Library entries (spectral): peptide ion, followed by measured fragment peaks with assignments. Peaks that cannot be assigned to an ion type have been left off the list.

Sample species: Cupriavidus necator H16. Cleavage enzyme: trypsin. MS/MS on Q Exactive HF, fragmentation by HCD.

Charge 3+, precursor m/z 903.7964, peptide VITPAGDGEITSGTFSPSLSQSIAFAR
1568.802 Th / 3 <y15+>
1533.750 Th / 3 <b16+>
1410.737 Th / 10 <y13+>
1299.644 Th / 5 <b14+>
1281.633 Th / 11 <b14-H2O+>
1263.670 Th / 37 <y12+>
1198.587 Th / 6 <b13+>
1189.582 Th / 5 <y24-H2O++>
1176.638 Th / 100 <y11+>
1159.633 Th / 5 <y11-H2O+ M+1>
1158.632 Th / 4 <y11-H2O+>
1141.567 Th / 3 <b12+>
1079.585 Th / 17 <y10+>
1054.545 Th / 6 <b11+>
1036.533 Th / 3 <b11-H2O+>
992.554 Th / 12 <y9+>
953.495 Th / 9 <b10+>
935.489 Th / 3 <y18++>
879.468 Th / 43 <y8+>
840.408 Th / 9 <b9+>
792.437 Th / 15 <y7+>
664.378 Th / 18 <y6+>
632.341 Th / 7 <y12++>
588.822 Th / 32 <y11++>
577.344 Th / 7 <y5+>
527.209 Th / 8 <PAGDGE internal>
464.262 Th / 16 <y4+>
393.225 Th / 10 <y3+>
385.208 Th / 3 <SPSL internal>
341.146 Th / 7 <PAGD internal>
314.207 Th / 17 <b3+>
246.156 Th / 9 <y2+>
216.098 Th / 4 <SQ internal>
215.139 Th / 4 <IT internal>
213.160 Th / 27 <b2+>
Confidence: 0.99

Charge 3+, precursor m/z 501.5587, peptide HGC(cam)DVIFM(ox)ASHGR
829.367 Th / 21 <b7+>
821.373 Th / 29 <y7+>
803.364 Th / 4 <y7-H2O+>
757.376 Th / 39 <y7-CH4SO+>
682.297 Th / 58 <b6+>
674.307 Th / 23 <y6+>
654.302 Th / 6 <a6+>
610.305 Th / 31 <y6-CH4SO+>
569.213 Th / 72 <b5+>
551.206 Th / 5 <b5-H2O+>
541.218 Th / 8 <a5+>
527.270 Th / 49 <y5+>
495.558 Th / 4 <precursor-H2O+++>
488.705 Th / 4 <b8++>
480.226 Th / 22 <precursor-CH4SO+++>
470.145 Th / 22 <b4+>
456.231 Th / 31 <y4+>
415.186 Th / 4 <b7++>
411.190 Th / 15 <y7++>
379.191 Th / 14 <y7-CH4SO++>
369.199 Th / 12 <y3+>
337.655 Th / 5 <y6++>
333.087 Th / 4 <GC(cam)D internal>
305.657 Th / 4 <y6-CH4SO++>
296.135 Th / 3 <ASH internal>
285.112 Th / 4 <b5++>
232.141 Th / 15 <y2+>
195.088 Th / 12 <b2+>
175.119 Th / 15 <y1+>
120.081 Th / 100 <immonium F>
110.072 Th / 56 <immonium H>
Confidence: 0.99

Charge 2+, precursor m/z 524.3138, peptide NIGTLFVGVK
820.493 Th / 47 <y8+>
802.483 Th / 5 <y8-H2O+>
763.471 Th / 5 <y7+>
662.424 Th / 5 <y6+>
549.340 Th / 9 <y5+>
515.800 Th / 2 <precursor-NH3++>
458.286 Th / 1 <y9-H2O++>
419.229 Th / 3 <GTLF internal>
402.271 Th / 7 <y4+>
401.745 Th / 1 <y8-H2O++>
304.166 Th / 1 <FVG internal>
303.203 Th / 11 <y3+>
285.155 Th / 2 <b3+>
272.160 Th / 2 <IGT internal>
268.129 Th / 1 <b3-NH3+>
261.160 Th / 1 <LF internal>
254.150 Th / 3 <IGT-H2O internal>
246.181 Th / 2 <y2+>
228.134 Th / 16 <b2+>
211.108 Th / 1 <b2-NH3+>
200.140 Th / 100 <a2+>
171.113 Th / 1 <IG internal>
159.077 Th / 1 <GT internal>
147.113 Th / 6 <y1+>
143.118 Th / 2 <IG-CO internal>
130.086 Th / 2 <y1-NH3+>
129.102 Th / 3 <y1-H2O+>
120.081 Th / 8 <immonium F>
87.056 Th / 3 <a1+>
86.097 Th / 47 <immonium L/I>
84.081 Th / 2 <immonium K-NH3>
Confidence: 0.99

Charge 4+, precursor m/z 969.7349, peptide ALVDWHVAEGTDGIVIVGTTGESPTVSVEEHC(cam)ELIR
1676.866 Th / 13 <b16+>
1655.808 Th / 14 <y14+>
1568.775 Th / 40 <y13+>
1563.781 Th / 46 <b15+>
1464.712 Th / 57 <b14+>
1370.675 Th / 11 <y11+>
1351.622 Th / 67 <b13+>
1294.166 Th / 8 <b26-H2O++>
1271.606 Th / 71 <y10+>
1206.604 Th / 11 <y22++>
1157.074 Th / 21 <y21++>
1148.070 Th / 13 <y21-H2O++>
1100.531 Th / 43 <y20++>
1091.525 Th / 23 <y20-H2O++>
1085.504 Th / 33 <y8+>
1050.997 Th / 100 <y19++>
1041.992 Th / 32 <y19-H2O++>
1022.491 Th / 38 <y18++>
1021.511 Th / 20 <b9+>
971.962 Th / 34 <y17++>
921.438 Th / 71 <y16++>
892.927 Th / 13 <y15++>
892.468 Th / 16 <b8+>
838.936 Th / 10 <b16++>
828.409 Th / 37 <y14++>
827.416 Th / 17 <y6+>
821.431 Th / 17 <b7+>
784.891 Th / 42 <y13++>
782.394 Th / 39 <b15++>
732.859 Th / 46 <b14++>
723.854 Th / 8 <b14-H2O++>
722.360 Th / 11 <b6+>
690.363 Th / 14 <y5+>
676.317 Th / 49 <b13++>
667.312 Th / 8 <b13-H2O++>
Confidence: 0.99